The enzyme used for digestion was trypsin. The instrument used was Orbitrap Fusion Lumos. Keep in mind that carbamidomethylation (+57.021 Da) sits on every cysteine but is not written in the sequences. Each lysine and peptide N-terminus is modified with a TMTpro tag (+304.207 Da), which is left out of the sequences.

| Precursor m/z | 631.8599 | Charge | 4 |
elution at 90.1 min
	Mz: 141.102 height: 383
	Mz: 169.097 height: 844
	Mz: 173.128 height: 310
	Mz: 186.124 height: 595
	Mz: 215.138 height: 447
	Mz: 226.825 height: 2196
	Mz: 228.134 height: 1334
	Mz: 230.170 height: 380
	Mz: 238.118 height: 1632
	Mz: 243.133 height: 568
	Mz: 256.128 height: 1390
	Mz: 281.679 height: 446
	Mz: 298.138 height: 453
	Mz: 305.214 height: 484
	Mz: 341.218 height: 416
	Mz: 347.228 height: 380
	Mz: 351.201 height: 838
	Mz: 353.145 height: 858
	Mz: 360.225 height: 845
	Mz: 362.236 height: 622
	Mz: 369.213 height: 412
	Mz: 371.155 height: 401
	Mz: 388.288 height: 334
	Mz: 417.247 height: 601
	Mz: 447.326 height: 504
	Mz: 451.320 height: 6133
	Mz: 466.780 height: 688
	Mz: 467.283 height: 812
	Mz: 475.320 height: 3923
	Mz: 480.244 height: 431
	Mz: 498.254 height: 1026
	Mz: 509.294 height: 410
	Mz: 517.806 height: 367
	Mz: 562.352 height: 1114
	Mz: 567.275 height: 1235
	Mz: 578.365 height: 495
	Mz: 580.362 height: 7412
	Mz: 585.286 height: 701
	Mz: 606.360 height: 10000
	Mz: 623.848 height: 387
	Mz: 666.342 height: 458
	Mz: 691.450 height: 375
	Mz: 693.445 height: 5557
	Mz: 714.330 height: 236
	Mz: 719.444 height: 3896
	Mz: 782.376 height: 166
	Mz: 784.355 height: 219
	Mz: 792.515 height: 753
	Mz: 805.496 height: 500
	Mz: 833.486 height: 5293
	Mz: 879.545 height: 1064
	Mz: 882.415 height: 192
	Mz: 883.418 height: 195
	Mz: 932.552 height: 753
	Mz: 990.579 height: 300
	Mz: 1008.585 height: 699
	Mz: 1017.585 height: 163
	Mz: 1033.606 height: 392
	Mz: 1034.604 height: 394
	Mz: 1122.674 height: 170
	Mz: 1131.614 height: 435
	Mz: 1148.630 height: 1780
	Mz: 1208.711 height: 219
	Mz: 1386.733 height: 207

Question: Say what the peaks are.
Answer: 451.32 [y1+ +K], 580.36 [y2+ +E], 693.45 [y3+ +L], 347.23 [y3++], 792.52 [y4+ +V], 879.55 [y5+ +S], 1008.59 [y6+ +E], 1208.71 [y8+ +SI], 362.24 [b1+ +G], 475.32 [b2+ +L], 606.36 [b3+ +M], 719.44 [b4+ +L], 833.49 [b5+ +N], 932.55 [b6+ +V], 1033.61 [b7+ +T], 1148.63 [b8+ +D], 562.35 [y2-H2O+], 281.68 [y2-H2O++], 990.58 [y6-H2O+], 1386.73 [b11-NH3+], 447.33 [a2+], 578.37 [a3+], 691.45 [a4+], 805.50 [a5+], 141.10 [int PA-CO], 169.10 [int PA], 215.14 [int IE-CO], 228.13 [int LN], 238.12 [int PAS-H2O], 243.13 [int IE], 256.13 [int PAS], 369.21 [int PASI], 371.16 [int DPAS], 498.25 [int PASIE], 585.29 [int PASIES], 305.21 [tag ion], 1034.60 [b7+ iso1]

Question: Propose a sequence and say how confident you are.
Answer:
1. GLMLNVTDPASIESVLEK (secure, 99%)

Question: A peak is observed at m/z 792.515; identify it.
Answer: The m/z 792.515 peak is y4+, meaning the last 4 residues (VLEK), charge 1+.

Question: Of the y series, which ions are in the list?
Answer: y1, y2, y3, y4, y5, y6 and y8.

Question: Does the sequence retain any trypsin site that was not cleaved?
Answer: The peptide contains none.

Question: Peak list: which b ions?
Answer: b1, b2, b3, b4, b5, b6, b7 and b8.